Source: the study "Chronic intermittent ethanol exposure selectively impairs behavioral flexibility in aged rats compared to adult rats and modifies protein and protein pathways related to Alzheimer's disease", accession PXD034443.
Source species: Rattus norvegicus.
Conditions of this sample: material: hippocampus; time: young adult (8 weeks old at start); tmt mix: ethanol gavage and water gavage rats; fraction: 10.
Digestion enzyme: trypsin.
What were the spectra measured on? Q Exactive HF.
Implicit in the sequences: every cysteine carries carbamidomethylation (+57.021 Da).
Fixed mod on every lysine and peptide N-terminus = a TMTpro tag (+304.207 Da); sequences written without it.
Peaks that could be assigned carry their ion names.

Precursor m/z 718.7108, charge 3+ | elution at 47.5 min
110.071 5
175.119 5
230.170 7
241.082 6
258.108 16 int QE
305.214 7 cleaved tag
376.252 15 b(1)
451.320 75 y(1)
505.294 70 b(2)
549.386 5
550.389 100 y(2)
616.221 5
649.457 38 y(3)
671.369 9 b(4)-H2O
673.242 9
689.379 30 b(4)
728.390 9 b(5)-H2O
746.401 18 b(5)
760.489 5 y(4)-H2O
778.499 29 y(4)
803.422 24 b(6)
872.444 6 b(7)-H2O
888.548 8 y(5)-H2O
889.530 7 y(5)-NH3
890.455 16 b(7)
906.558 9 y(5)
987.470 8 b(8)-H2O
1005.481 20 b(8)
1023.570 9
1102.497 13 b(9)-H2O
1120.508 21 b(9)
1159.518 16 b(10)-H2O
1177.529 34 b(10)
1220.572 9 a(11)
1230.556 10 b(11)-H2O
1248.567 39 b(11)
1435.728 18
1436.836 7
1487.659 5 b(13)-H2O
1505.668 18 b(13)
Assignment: AEPSGGSDN[Deamidated]GAQEVVK [0.99]
Theoretical neutral mass: 2153.1097 Da | Protein: Brefeldin A-inhibited guanine nucleotide-exchange protein 2 (Arfgef2, Q7TSU1) | Organism: Rattus norvegicus | Observed mass: 2153.111 Da | Order not shown by the fragments: P3-S4